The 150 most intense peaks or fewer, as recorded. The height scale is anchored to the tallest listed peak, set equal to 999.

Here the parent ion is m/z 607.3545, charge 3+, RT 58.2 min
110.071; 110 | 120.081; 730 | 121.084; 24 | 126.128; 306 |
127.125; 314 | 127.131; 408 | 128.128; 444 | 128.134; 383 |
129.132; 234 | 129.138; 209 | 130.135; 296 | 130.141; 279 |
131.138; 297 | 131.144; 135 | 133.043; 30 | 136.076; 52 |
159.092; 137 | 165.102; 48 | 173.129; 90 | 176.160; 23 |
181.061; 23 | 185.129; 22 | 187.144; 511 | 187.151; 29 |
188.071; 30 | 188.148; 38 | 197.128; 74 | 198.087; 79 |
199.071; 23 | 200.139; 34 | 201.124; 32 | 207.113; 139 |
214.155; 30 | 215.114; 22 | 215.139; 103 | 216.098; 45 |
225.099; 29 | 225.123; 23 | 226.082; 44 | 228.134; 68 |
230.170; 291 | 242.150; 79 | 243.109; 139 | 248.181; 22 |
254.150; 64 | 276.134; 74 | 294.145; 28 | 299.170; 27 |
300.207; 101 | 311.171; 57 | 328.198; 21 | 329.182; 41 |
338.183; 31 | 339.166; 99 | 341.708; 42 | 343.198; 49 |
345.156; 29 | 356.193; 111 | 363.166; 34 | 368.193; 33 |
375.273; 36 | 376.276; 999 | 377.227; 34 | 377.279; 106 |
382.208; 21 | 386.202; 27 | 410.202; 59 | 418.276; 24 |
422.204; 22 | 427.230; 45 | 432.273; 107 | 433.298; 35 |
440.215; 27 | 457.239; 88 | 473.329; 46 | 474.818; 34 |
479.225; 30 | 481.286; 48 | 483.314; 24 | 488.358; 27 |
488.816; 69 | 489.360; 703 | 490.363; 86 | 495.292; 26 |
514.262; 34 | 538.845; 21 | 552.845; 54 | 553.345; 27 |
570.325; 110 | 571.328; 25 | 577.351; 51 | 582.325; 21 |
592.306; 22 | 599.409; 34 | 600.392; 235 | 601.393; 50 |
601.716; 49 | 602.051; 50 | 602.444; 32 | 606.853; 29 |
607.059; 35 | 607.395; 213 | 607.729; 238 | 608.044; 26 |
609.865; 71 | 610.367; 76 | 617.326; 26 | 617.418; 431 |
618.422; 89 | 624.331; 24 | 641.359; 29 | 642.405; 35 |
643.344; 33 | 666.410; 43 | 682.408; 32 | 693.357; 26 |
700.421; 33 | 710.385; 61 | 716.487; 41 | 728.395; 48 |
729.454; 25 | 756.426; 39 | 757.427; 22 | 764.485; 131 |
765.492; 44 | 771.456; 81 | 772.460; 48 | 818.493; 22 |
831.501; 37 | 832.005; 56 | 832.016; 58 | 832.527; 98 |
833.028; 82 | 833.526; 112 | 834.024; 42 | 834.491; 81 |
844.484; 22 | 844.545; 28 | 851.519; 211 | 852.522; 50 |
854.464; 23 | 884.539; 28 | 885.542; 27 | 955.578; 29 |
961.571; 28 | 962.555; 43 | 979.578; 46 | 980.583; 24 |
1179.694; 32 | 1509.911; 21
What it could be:
1. TIQNLASIQSFQIK[TMT6plex]	very strong, 99%
PTMs: a TMT 6/10/11-plex tag on K14 | Calculated mass: 1819.0406 Da | Matched intensity: 72% | Backbone bonds with an ion: 12 of 13 | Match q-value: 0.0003 | From protein: Glycine N-acyltransferase (Glyat, Q91XE0) | Location: 114-127 | Measured neutral mass: 1819.042 Da | Residues the ladder does not order: T1-I2
Fragment ions: 120.081 imm. F, 121.084 imm. F iso1, 126.128 reporter ion, 127.125 reporter ion, 127.131 reporter ion, 128.128 reporter ion, 128.134 reporter ion, 129.132 reporter ion, 129.138 reporter ion, 130.135 reporter ion, 130.141 reporter ion, 131.138 reporter ion, 131.144 reporter ion, 173.129 internal-SI-CO, 185.129 internal-LA, 187.144 a_2, 188.148 a_2 iso1, 197.128 b_2-H2O, 198.087 internal-QS-H2O, 200.139 internal-NL-CO, 201.124 internal-SI, 214.155 internal-IQ-CO, 215.114 internal-QN-CO, 215.139 b_2, 216.098 internal-QS, 228.134 internal-NL, 230.170 tag ion, 242.150 internal-IQ, 243.109 internal-QN, 276.134 internal-FQ, 299.170 internal-NLA, 311.171 internal-SIQ-H2O, 329.182 internal-SIQ, 343.198 b_3, 345.156 internal-QSF-H2O, 356.193 internal-IQN, 363.166 internal-QSF, 376.276 y_1, 377.279 y_1 iso1, 386.202 internal-NLAS, 427.230 internal-QNLA, 440.215 b_4-NH3, 457.239 b_4, 481.286 y_6-H2O++, 489.360 y_2, 490.363 y_2 iso1, 570.325 b_5, 571.328 b_5 iso1, 599.409 y_3-H2O, 600.392 y_3-NH3, 601.393 y_3-NH3 iso1, 617.418 y_3, 618.422 y_3 iso1, 624.331 b_6-NH3, 641.359 b_6, 682.408 y_10++, 710.385 b_7-H2O, 728.395 b_7, 764.485 y_4, 765.492 y_4 iso1, 834.491 y_5-NH3, 851.519 y_5, 852.522 y_5 iso1, 961.571 y_6-H2O, 962.555 y_6-NH3, 979.578 y_6, 980.583 y_6 iso1, 1179.694 y_8

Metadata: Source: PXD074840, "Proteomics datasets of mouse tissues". Material from Mus musculus was analysed. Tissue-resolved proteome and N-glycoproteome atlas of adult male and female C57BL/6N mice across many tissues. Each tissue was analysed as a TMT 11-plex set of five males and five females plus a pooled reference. The sample: strain: C57BL/6N; sex: male and female mixed in TMT set. The peptides result from digestion with trypsin. Instrument: Orbitrap Exploris 240; fragmentation: HCD.